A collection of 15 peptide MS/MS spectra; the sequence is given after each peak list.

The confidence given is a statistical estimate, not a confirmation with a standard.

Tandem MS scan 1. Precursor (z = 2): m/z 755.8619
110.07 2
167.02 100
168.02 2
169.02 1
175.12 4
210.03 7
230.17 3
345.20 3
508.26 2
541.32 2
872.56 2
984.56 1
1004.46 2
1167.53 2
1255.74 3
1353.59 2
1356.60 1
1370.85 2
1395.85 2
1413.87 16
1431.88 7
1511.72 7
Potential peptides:
1) (tmt)-DYPNIC(cam)AGTDR (strong, 90%)
Modified residues: a TMT 6/10/11-plex tag on the N-terminus and carbamidomethylation on C6 | Chemical formula: C60[13C]4H100N17[15N]O22S | Theoretical neutral mass: 1509.7085 Da | Cleavages seen: 3 of 10
Peak assignments:
* 175.12 = y1
* 230.17 = tag ion
* 345.20 = b1
* 508.26 = b2

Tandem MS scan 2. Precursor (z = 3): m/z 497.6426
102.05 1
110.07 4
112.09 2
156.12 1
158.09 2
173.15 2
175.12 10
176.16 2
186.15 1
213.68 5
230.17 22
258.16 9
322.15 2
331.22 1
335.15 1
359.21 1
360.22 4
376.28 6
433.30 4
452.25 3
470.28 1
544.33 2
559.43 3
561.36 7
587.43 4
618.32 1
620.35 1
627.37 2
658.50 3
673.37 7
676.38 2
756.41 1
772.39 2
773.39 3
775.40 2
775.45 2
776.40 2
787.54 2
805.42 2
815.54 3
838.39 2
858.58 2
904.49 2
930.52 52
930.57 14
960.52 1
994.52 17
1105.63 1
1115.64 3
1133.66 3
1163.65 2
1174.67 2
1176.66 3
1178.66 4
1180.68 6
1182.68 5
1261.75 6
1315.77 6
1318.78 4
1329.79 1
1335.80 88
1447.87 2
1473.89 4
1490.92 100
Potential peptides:
1) (tmt)-K(tmt)VEDQGK(tmt) (strong, 90%)
Modified residues: a TMT 6/10/11-plex tag on the N-terminus, a TMT 6/10/11-plex tag on K1 and a TMT 6/10/11-plex tag on K7 | Chemical formula: C57[13C]12H118N13[15N]3O19 | Theoretical neutral mass: 1489.9073 Da | Cleavages seen: 6 of 6
Peak assignments:
* 102.05 = immonium E
* 230.17 = tag ion
* 376.28 = y1
* 433.30 = y2
* 544.33 = y3-NH3
* 559.43 = a1
* 561.36 = y3
* 587.43 = b1
* 658.50 = a2
* 676.38 = y4
* 787.54 = a3
* 805.42 = y5
* 815.54 = b3
* 904.49 = y6
* 930.57 = b4
* 1115.64 = b6
* 1490.92 = precursor

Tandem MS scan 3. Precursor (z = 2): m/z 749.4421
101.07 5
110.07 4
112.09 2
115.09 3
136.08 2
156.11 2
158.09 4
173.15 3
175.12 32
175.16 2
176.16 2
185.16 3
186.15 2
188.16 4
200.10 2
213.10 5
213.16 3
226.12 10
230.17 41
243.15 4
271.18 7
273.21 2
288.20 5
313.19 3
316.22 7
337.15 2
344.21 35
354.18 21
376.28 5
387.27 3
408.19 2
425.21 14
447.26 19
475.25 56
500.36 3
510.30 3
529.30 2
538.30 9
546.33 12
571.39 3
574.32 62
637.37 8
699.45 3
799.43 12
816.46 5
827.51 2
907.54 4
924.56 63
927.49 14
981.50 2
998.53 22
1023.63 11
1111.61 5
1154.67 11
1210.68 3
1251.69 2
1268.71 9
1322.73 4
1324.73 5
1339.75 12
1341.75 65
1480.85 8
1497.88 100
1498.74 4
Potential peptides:
1) (tmt)-NMVPQQALVIR (very strong, 99%)
Modified residues: a TMT 6/10/11-plex tag on the N-terminus | Chemical formula: C63[13C]4H117N18[15N]O17S | Theoretical neutral mass: 1496.8700 Da | Cleavages seen: 10 of 10
Peak assignments:
* 101.07 = immonium Q
* 112.09 = immonium R-NH3
* 158.09 = y1-NH3
* 175.12 = y1
* 185.16 = internal-LV-CO
* 200.10 = internal-QA
* 213.16 = internal-LV
* 226.12 = internal-PQ
* 230.17 = tag ion
* 271.18 = y2-NH3
* 288.20 = y2
* 313.19 = internal-QAL
* 316.22 = a1
* 344.21 = b1
* 354.18 = internal-PQQ
* 387.27 = y3
* 425.21 = internal-PQQA
* 447.26 = a2
* 475.25 = b2
* 500.36 = y4
* 538.30 = internal-PQQAL
* 546.33 = a3
* 571.39 = y5
* 574.32 = b3
* 637.37 = internal-PQQALV
* 699.45 = y6
* 799.43 = b5
* 827.51 = y7
* 907.54 = y8-NH3
* 924.56 = y8
* 927.49 = b6
* 981.50 = b7-NH3
* 998.53 = b7
* 1023.63 = y9
* 1111.61 = b8
* 1154.67 = y10
* 1210.68 = b9
* 1497.88 = precursor

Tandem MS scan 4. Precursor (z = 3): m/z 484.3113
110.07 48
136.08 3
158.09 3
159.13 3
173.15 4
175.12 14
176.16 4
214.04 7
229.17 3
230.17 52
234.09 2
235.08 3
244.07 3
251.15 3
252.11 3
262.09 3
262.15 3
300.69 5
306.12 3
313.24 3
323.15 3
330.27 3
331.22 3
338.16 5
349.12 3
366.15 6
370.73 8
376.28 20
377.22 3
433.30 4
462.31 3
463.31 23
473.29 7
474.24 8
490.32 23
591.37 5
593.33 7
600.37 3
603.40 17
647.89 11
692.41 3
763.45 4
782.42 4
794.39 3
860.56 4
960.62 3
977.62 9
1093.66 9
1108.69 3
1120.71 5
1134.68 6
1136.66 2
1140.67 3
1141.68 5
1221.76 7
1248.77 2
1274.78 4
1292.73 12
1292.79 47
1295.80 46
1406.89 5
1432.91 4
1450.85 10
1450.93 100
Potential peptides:
1) (tmt)-TK(tmt)ATGASK(tmt) (strong, 90%)
Modified residues: a TMT 6/10/11-plex tag on the N-terminus, a TMT 6/10/11-plex tag on K2 and a TMT 6/10/11-plex tag on K8 | Chemical formula: C55[13C]12H118N13[15N]3O18 | Theoretical neutral mass: 1449.9124 Da | Cleavages seen: 6 of 7
Peak assignments:
* 230.17 = tag ion
* 331.22 = b1
* 376.28 = y1
* 463.31 = y2
* 591.37 = y4
* 692.41 = y5
* 763.45 = y6
* 860.56 = b4
* 1120.71 = y7
* 1450.93 = precursor

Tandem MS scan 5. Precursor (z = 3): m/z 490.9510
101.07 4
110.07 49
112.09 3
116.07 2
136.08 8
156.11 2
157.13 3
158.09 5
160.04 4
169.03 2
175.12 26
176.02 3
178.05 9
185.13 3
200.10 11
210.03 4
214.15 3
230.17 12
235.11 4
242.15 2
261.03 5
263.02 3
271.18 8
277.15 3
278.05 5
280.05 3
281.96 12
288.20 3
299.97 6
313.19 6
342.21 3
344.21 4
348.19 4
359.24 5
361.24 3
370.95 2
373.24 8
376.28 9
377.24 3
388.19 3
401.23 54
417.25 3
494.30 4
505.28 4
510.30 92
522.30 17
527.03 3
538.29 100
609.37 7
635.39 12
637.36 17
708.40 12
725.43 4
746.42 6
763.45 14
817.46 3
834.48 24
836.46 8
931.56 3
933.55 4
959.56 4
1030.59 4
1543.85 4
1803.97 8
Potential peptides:
1) (tmt)-GGGHVAQIYAIR (very strong, 99%)
Modified residues: a TMT 6/10/11-plex tag on the N-terminus | Chemical formula: C63[13C]4H108N19[15N]O17 | Theoretical neutral mass: 1469.8306 Da | Cleavages seen: 10 of 11
Peak assignments:
* 101.07 = immonium Q
* 110.07 = immonium H
* 112.09 = immonium R-NH3
* 136.08 = immonium Y
* 157.13 = internal-AI-CO
* 158.09 = y1-NH3
* 175.12 = y1
* 185.13 = internal-AI
* 200.10 = internal-AQ
* 214.15 = internal-QI-CO
* 230.17 = tag ion
* 235.11 = internal-YA
* 242.15 = internal-QI
* 271.18 = y2-NH3
* 277.15 = internal-IY
* 288.20 = y2
* 313.19 = internal-AQI
* 342.21 = y3-NH3
* 344.21 = b2
* 348.19 = internal-IYA
* 359.24 = y3
* 373.24 = a3
* 401.23 = b3
* 505.28 = y4-NH3
* 510.30 = a4
* 522.30 = y4
* 538.29 = b4
* 609.37 = a5
* 635.39 = y5
* 637.36 = b5
* 708.40 = b6
* 746.42 = y6-NH3
* 763.45 = y6
* 817.46 = y7-NH3
* 834.48 = y7
* 836.46 = b7
* 933.55 = y8

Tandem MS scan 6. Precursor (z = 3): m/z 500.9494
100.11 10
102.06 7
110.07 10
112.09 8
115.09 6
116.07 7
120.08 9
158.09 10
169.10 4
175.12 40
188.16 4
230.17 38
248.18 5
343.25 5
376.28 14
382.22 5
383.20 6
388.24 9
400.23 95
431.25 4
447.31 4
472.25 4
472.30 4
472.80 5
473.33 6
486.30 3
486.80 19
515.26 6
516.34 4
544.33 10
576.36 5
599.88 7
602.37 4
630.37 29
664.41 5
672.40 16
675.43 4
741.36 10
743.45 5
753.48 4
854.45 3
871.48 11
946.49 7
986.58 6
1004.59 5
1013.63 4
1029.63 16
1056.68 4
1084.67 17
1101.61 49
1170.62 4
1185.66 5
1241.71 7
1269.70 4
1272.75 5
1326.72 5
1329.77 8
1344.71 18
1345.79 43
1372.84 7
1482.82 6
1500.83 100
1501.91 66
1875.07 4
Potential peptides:
1) (tmt)-TGLELSRDPAGR (very strong, 99%)
Modified residues: a TMT 6/10/11-plex tag on the N-terminus | Chemical formula: C60[13C]4H110N19[15N]O21 | Theoretical neutral mass: 1499.8259 Da | Cleavages seen: 8 of 11
Peak assignments:
* 102.06 = immonium E
* 112.09 = immonium R-NH3
* 158.09 = y1-NH3
* 175.12 = y1
* 230.17 = tag ion
* 382.22 = y4-H2O
* 383.20 = y4-NH3
* 388.24 = b2
* 400.23 = y4
* 472.25 = internal-LSRD
* 473.33 = a3
* 515.26 = y5
* 602.37 = a4
* 630.37 = b4
* 741.36 = y7-NH3
* 743.45 = b5
* 854.45 = y8-NH3
* 871.48 = y8
* 986.58 = b7
* 1101.61 = b8
* 1170.62 = y11
* 1241.71 = a10
* 1269.70 = b10
* 1326.72 = b11
* 1500.83 = precursor

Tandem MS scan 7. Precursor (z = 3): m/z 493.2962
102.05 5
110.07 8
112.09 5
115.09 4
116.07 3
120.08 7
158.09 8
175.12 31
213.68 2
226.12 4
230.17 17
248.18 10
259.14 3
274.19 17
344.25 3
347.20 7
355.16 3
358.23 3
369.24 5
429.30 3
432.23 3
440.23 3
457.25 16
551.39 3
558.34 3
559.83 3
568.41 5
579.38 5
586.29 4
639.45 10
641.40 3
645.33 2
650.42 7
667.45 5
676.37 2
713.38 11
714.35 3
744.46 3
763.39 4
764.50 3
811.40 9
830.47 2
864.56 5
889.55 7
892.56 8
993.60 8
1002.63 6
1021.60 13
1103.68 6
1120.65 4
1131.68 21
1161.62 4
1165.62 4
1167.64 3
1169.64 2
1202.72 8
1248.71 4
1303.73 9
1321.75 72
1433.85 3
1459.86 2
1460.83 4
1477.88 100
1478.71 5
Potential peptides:
1) (tmt)-QK(tmt)SSLEATR (very strong, 99%)
Modified residues: a TMT 6/10/11-plex tag on the N-terminus and a TMT 6/10/11-plex tag on K2 | Chemical formula: C57[13C]8H114N16[15N]2O20 | Theoretical neutral mass: 1476.8666 Da | Cleavages seen: 8 of 8
Peak assignments:
* 102.05 = immonium E
* 112.09 = immonium R-NH3
* 158.09 = y1-NH3
* 175.12 = y1
* 230.17 = tag ion
* 259.14 = y2-NH3
* 347.20 = y3
* 358.23 = b1
* 676.37 = y6
* 763.39 = y7
* 889.55 = b4
* 1002.63 = b5
* 1103.68 = a6
* 1120.65 = y8
* 1131.68 = b6
* 1202.72 = b7
* 1477.88 = precursor

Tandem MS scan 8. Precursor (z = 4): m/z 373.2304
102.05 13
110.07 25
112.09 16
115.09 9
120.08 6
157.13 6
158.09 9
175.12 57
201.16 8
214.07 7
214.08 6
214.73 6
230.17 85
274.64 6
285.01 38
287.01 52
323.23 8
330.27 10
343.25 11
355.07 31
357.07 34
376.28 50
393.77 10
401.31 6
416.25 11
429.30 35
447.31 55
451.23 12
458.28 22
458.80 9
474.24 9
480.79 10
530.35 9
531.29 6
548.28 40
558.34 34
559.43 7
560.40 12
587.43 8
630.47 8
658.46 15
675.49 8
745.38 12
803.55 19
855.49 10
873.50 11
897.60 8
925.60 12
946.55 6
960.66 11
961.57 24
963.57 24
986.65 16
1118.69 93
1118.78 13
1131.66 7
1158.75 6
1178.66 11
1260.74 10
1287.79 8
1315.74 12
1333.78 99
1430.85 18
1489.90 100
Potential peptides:
1) (tmt)-K(tmt)AQRPFER (strong, 90%)
Modified residues: a TMT 6/10/11-plex tag on the N-terminus and a TMT 6/10/11-plex tag on K1 | Chemical formula: C61[13C]8H114N18[15N]2O16 | Theoretical neutral mass: 1488.8931 Da | Cleavages seen: 6 of 7
Peak assignments:
* 102.05 = immonium E
* 112.09 = immonium R-NH3
* 120.08 = immonium F
* 158.09 = y1-NH3
* 175.12 = y1
* 230.17 = tag ion
* 274.64 = y4++
* 393.77 = b3++
* 451.23 = y3
* 548.28 = y4
* 559.43 = a1
* 587.43 = b1
* 630.47 = a2
* 658.46 = b2
* 925.60 = b4-NH3
* 1489.90 = precursor

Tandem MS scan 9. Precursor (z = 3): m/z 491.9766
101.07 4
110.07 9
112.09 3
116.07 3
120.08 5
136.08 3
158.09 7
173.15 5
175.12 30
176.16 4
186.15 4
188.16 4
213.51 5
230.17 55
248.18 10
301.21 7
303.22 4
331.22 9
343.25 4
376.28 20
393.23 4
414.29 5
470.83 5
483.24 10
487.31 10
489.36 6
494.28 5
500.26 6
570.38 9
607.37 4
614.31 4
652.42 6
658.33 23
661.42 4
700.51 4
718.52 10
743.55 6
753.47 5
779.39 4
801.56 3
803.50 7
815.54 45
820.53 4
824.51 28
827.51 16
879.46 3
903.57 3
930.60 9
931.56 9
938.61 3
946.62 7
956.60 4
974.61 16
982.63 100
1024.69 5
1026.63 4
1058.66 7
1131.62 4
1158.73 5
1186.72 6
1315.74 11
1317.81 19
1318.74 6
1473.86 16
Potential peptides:
1) (tmt)-TK(tmt)LEQQLR (strong, 90%)
Modified residues: a TMT 6/10/11-plex tag on the N-terminus and a TMT 6/10/11-plex tag on K2 | Chemical formula: C59[13C]8H118N16[15N]2O18 | Theoretical neutral mass: 1472.9081 Da | Cleavages seen: 6 of 7
Peak assignments:
* 101.07 = immonium Q
* 112.09 = immonium R-NH3
* 158.09 = y1-NH3
* 175.12 = y1
* 230.17 = tag ion
* 303.22 = a1
* 331.22 = b1
* 801.56 = b3
* 930.60 = b4
* 1058.66 = b5
* 1158.73 = a6
* 1186.72 = b6

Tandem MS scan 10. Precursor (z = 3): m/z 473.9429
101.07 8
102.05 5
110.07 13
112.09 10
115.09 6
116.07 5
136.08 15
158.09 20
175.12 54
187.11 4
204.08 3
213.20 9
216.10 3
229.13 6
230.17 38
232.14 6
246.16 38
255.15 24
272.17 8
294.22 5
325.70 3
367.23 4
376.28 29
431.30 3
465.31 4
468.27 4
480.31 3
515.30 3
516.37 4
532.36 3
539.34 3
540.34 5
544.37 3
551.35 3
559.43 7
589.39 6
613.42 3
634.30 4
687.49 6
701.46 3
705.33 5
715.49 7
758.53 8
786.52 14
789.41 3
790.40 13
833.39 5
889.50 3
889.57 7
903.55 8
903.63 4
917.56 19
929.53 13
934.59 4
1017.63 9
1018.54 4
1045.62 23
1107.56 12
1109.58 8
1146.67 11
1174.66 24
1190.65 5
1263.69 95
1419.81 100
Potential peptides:
1) (tmt)-K(tmt)QAMQEAR (very strong, 99%)
Modified residues: a TMT 6/10/11-plex tag on the N-terminus and a TMT 6/10/11-plex tag on K1 | Chemical formula: C54[13C]8H108N16[15N]2O17S | Theoretical neutral mass: 1418.8070 Da | Cleavages seen: 7 of 7
Peak assignments:
* 101.07 = immonium Q
* 102.05 = immonium E
* 112.09 = immonium R-NH3
* 158.09 = y1-NH3
* 175.12 = y1
* 229.13 = y2-NH3
* 230.17 = tag ion
* 246.16 = y2
* 294.22 = b1++
* 559.43 = a1
* 634.30 = y5
* 687.49 = a2
* 705.33 = y6
* 715.49 = b2
* 758.53 = a3
* 786.52 = b3
* 833.39 = y7
* 889.57 = a4
* 917.56 = b4
* 1017.63 = a5
* 1045.62 = b5
* 1146.67 = a6
* 1174.66 = b6
* 1419.81 = precursor

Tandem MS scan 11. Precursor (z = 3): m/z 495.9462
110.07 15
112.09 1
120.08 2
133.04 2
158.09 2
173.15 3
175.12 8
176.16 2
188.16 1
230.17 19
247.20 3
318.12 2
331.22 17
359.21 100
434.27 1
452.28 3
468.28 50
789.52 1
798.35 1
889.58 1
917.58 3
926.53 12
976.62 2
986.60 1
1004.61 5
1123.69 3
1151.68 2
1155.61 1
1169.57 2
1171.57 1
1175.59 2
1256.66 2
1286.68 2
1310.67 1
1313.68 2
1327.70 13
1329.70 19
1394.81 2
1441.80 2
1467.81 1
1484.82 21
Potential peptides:
1) (tmt)-TK(tmt)TQSFC(cam)R (strong, 90%)
Modified residues: a TMT 6/10/11-plex tag on the N-terminus, a TMT 6/10/11-plex tag on K2 and carbamidomethylation on C7 | Chemical formula: C58[13C]8H110N16[15N]2O18S | Theoretical neutral mass: 1484.8175 Da | Cleavages seen: 7 of 7
Peak assignments:
* 112.09 = immonium R-NH3
* 120.08 = immonium F
* 133.04 = immonium C(cam)
* 158.09 = y1-NH3
* 175.12 = y1
* 230.17 = tag ion
* 318.12 = y2-NH3
* 331.22 = b1
* 789.52 = b3
* 798.35 = y6
* 889.58 = a4
* 917.58 = b4
* 976.62 = a5
* 986.60 = b5-H2O
* 1004.61 = b5
* 1123.69 = a6
* 1151.68 = b6
* 1155.61 = y7

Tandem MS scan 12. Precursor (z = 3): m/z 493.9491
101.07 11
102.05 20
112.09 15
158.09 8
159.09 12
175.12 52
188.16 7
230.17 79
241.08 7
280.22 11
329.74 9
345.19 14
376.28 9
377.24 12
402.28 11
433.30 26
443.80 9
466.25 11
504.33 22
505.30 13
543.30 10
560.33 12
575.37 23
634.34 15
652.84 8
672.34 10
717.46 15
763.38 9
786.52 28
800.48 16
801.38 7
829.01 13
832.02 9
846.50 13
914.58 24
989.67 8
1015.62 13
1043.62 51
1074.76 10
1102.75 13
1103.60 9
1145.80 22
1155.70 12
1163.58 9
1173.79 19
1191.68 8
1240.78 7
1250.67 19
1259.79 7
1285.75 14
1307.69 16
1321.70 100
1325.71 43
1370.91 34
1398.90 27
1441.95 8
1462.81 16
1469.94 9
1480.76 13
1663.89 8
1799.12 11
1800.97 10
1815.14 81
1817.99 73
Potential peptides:
1) (tmt)-FQEEAK(tmt)NR (strong, 90%)
Modified residues: a TMT 6/10/11-plex tag on the N-terminus and a TMT 6/10/11-plex tag on K6 | Chemical formula: C59[13C]8H108N16[15N]2O19 | Theoretical neutral mass: 1478.8247 Da | Cleavages seen: 6 of 7
Peak assignments:
* 101.07 = immonium Q
* 102.05 = immonium E
* 112.09 = immonium R-NH3
* 158.09 = y1-NH3
* 175.12 = y1
* 230.17 = tag ion
* 377.24 = b1
* 505.30 = b2
* 543.30 = y7-H2O++
* 634.34 = b3
* 717.46 = y4
* 763.38 = b4
* 846.50 = y5
* 1103.60 = y7
* 1191.68 = b6

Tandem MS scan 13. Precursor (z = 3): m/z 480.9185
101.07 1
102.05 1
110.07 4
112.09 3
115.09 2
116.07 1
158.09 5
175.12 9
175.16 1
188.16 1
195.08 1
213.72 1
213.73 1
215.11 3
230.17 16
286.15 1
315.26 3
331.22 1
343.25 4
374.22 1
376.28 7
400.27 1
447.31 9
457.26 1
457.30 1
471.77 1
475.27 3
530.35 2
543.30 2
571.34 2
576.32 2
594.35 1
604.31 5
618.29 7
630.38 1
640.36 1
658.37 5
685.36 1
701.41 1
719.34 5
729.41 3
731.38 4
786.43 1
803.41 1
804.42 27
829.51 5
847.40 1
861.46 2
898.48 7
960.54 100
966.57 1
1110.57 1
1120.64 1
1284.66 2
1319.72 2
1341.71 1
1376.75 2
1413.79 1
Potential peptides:
1) (tmt)-GSTEDQM(ox)AK(tmt) (strong, 90%)
Modified residues: a TMT 6/10/11-plex tag on the N-terminus, oxidation on M7 and a TMT 6/10/11-plex tag on K9 | Chemical formula: C53[13C]8H103N13[15N]2O22S | Theoretical neutral mass: 1439.7332 Da | Cleavages seen: 7 of 8
Peak assignments:
* 101.07 = immonium Q
* 102.05 = immonium E
* 230.17 = tag ion
* 374.22 = b2
* 376.28 = y1
* 447.31 = y2
* 457.26 = b3-H2O
* 475.27 = b3
* 530.35 = y3-CH4SO
* 576.32 = a4
* 594.35 = y3
* 604.31 = b4
* 719.34 = b5
* 847.40 = b6

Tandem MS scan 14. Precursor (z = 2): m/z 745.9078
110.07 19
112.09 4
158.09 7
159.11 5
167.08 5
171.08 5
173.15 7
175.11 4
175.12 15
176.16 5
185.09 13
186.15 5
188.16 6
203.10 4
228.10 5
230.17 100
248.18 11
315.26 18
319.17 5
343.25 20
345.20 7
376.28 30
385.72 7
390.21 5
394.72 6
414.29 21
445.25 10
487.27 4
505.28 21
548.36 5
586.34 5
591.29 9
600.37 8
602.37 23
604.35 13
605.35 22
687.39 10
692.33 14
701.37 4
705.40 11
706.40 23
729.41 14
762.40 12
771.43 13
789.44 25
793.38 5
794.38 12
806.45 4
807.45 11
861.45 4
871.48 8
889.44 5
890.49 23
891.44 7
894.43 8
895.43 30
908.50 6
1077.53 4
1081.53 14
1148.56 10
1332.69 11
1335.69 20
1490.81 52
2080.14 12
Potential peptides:
1) (tmt)-IAWEC(cam)PEK(tmt) (very strong, 99%)
Modified residues: a TMT 6/10/11-plex tag on the N-terminus, carbamidomethylation on C5 and a TMT 6/10/11-plex tag on K8 | Chemical formula: C62[13C]8H109N13[15N]2O18S | Theoretical neutral mass: 1489.8005 Da | Cleavages seen: 6 of 7
Peak assignments:
* 230.17 = tag ion
* 315.26 = a1
* 343.25 = b1
* 376.28 = y1
* 414.29 = b2
* 600.37 = b3
* 602.37 = y3
* 729.41 = b4
* 762.40 = y4
* 861.45 = a5
* 889.44 = b5
* 891.44 = y5
* 1077.53 = y6
* 1148.56 = y7
* 1490.81 = precursor

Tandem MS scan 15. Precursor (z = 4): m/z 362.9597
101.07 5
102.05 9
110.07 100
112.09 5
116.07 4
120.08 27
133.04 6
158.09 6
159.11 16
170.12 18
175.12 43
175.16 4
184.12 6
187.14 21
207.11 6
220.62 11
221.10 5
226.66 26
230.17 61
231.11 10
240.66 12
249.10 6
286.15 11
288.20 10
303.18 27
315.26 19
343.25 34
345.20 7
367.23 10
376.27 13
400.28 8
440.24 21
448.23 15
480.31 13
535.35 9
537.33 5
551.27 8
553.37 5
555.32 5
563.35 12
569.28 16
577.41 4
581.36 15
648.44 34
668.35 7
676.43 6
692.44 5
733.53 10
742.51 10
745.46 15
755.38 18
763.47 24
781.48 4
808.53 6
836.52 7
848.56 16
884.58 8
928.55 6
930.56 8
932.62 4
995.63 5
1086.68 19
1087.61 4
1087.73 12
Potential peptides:
1) (tmt)-LHTLSVEHQR (very strong, 99%)
Modified residues: a TMT 6/10/11-plex tag on the N-terminus | Chemical formula: C60[13C]4H106N19[15N]O18 | Theoretical neutral mass: 1447.8099 Da | Cleavages seen: 9 of 9
Peak assignments:
* 101.07 = immonium Q
* 102.05 = immonium E
* 110.07 = immonium H
* 112.09 = immonium R-NH3
* 158.09 = y1-NH3
* 175.12 = y1
* 220.62 = y3++
* 230.17 = tag ion
* 240.66 = b2++
* 286.15 = y2-NH3
* 303.18 = y2
* 315.26 = a1
* 343.25 = b1
* 440.24 = y3
* 480.31 = b2
* 551.27 = y4-H2O
* 553.37 = a3
* 563.35 = b3-H2O
* 569.28 = y4
* 581.36 = b3
* 668.35 = y5
* 676.43 = b4-H2O
* 755.38 = y6
* 763.47 = b5-H2O
* 781.48 = b5

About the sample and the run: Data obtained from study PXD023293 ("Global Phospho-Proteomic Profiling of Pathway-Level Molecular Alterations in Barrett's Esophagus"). The sample is from Homo sapiens. For digestion, trypsin was used. Instrument = Q Exactive HF-X. Fragment m/z values are singly charged equivalents where a charge could be assigned, and as recorded otherwise.